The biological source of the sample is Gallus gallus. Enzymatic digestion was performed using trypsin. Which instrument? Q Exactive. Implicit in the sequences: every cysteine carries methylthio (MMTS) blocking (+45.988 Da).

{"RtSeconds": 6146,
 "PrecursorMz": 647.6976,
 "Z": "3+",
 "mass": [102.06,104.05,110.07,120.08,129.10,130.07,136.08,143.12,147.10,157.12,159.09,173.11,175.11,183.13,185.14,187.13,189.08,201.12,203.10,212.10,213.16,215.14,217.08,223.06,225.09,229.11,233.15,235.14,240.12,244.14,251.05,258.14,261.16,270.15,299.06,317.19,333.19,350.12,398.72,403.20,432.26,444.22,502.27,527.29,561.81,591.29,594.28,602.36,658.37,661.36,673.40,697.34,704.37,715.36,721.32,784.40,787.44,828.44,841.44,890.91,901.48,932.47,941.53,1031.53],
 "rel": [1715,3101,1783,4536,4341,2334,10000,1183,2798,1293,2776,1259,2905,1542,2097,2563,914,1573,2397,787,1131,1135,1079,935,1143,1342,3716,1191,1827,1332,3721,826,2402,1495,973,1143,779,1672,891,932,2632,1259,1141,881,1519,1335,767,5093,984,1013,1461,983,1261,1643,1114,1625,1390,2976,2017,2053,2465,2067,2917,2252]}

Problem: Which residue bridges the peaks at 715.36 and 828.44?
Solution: It works out to 113.08, which fits leucine or isoleucine (L/I) (residue mass 113.08).

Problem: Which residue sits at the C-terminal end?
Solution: That is arginine (R).

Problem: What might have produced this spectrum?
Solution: KEVGDVSILVNNAGIVTGR
Confidence: confident

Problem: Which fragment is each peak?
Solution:
mz,ion
333.19,y3
432.26,y4
602.36,y6
673.40,y7
787.44,y8
901.48,y9
258.14,b2
715.36,b7
828.44,b8
941.53,b9
697.34,b7-H2O
661.36,b13-H2O^2
102.06,imm. E